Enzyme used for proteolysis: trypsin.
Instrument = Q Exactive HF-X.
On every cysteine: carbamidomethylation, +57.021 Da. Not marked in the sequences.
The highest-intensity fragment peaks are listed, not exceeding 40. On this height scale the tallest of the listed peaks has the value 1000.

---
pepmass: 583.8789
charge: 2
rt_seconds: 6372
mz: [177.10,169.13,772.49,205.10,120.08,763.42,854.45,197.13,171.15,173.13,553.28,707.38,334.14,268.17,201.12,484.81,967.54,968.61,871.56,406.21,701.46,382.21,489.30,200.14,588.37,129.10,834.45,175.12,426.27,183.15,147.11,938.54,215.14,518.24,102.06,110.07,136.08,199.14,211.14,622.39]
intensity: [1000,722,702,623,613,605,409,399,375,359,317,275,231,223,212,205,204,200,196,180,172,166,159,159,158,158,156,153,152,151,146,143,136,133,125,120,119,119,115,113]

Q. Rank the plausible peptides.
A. {"VVPVALVAAVTK": 0.99}

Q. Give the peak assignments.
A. 147.11 is y1 | 489.30 is y5 | 588.37 is y6 | 701.46 is y7 | 772.49 is y8 | 871.56 is y9 | 968.61 is y10 | 484.81 is y10²⁺ | 199.14 is b2 | 129.10 is y1-H2O | 171.15 is a2 | 268.17 is int(PVA)

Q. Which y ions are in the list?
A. y1, y5, y6, y7, y8, y9 and y10.